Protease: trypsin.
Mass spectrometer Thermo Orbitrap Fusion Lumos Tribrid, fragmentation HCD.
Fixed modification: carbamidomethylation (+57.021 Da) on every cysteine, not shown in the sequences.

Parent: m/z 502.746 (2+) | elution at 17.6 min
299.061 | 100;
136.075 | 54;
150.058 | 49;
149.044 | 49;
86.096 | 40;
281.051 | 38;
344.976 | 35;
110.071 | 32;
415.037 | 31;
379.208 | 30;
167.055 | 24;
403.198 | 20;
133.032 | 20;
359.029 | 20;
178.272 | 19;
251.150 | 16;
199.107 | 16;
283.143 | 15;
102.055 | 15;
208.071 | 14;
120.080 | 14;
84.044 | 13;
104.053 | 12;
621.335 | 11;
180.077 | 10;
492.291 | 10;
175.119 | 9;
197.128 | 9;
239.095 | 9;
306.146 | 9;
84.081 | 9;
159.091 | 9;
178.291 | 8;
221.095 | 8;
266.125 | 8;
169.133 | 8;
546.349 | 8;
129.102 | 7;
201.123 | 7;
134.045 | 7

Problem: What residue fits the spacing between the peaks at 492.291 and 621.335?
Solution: The step is 129.044; glutamate (E) has residue mass 129.043 and matches it.

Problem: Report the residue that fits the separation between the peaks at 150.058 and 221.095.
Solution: The peaks are 71.037 apart, matching alanine (A) with residue mass 71.037.

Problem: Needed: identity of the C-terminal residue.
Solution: Methionine, M.

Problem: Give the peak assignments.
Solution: imm(E-H2O) (84.044), imm(L/I) (86.096), imm(E) (102.055), imm(M) (104.053), imm(H) (110.071), imm(Y) (136.075), y1 (150.058), y2 (221.095), b2 (251.150), b3 (379.208), b4 (492.291), b5 (621.335)

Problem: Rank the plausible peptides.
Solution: IHQIEYAM
Assignment confidence: confident
Also possible: none